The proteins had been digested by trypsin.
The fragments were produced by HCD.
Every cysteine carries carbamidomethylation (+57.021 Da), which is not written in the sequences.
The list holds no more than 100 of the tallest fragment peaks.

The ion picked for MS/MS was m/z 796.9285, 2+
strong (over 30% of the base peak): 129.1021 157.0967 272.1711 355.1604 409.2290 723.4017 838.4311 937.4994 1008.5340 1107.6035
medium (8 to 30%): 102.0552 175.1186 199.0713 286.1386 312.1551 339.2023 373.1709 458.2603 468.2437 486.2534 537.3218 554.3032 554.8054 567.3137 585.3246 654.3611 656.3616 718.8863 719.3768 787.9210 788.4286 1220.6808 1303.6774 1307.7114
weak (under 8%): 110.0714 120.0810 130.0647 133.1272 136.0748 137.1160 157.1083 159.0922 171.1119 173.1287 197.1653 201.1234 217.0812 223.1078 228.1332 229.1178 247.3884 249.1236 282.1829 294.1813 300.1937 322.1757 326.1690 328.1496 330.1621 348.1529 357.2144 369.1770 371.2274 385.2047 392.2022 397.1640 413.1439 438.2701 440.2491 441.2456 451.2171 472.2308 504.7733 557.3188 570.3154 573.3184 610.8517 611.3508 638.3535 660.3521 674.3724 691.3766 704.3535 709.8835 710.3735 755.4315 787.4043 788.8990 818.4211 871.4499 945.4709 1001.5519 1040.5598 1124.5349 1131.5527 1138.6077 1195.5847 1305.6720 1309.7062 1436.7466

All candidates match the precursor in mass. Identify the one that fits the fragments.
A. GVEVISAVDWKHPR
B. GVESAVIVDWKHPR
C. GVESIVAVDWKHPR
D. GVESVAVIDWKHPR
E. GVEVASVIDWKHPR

Option C: GVESIVAVDWKHPR. Ion types: b and y; matched: 20 for A, 19 for B, 25 for C, 18 for D and 15 for E.

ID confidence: 99%
Annotation:
1107.6035 → y(9)
1008.5340 → y(8)
272.1711 → y(2)
723.4017 → y(5)
129.1021 → a(2)
937.4994 → y(7)
409.2290 → y(3)
838.4311 → y(6)
157.0967 → b(2)
355.1604 → b(4)-H2O
468.2437 → b(5)-H2O
373.1709 → b(4)
286.1386 → b(3)
1303.6774 → b(12)-H2O
486.2534 → b(5)
1307.7114 → y(11)
654.3611 → y(11)(2+)
554.8054 → y(9)(2+) M+1
554.3032 → y(9)(2+)
718.8863 → y(12)(2+)
1220.6808 → y(10)
567.3137 → b(6)-H2O
458.2603 → a(5)
788.4286 → parent-NH3(2+)
585.3246 → b(6)
537.3218 → y(4)
102.0552 → immonium E
787.9210 → parent-H2O(2+)
656.3616 → b(7)
175.1186 → y(1)
199.0713 → int ES-H2O
159.0922 → immonium W
638.3535 → b(7)-H2O
201.1234 → int SI
110.0714 → immonium H
217.0812 → int ES
1436.7466 → y(12)
173.1287 → int SI-CO
504.7733 → y(8)(2+)
611.3508 → y(10)(2+) M+1
755.4315 → b(8)
229.1178 → int VE
610.8517 → y(10)(2+)
157.1083 → y(1)-H2O
171.1119 → int VA
371.2274 → int SIVA
710.3735 → y(12)-NH3(2+)
385.2047 → int VAVD
392.2022 → y(3)-NH3
709.8835 → b(13)(2+)
282.1829 → int SIV-H2O
300.1937 → int SIV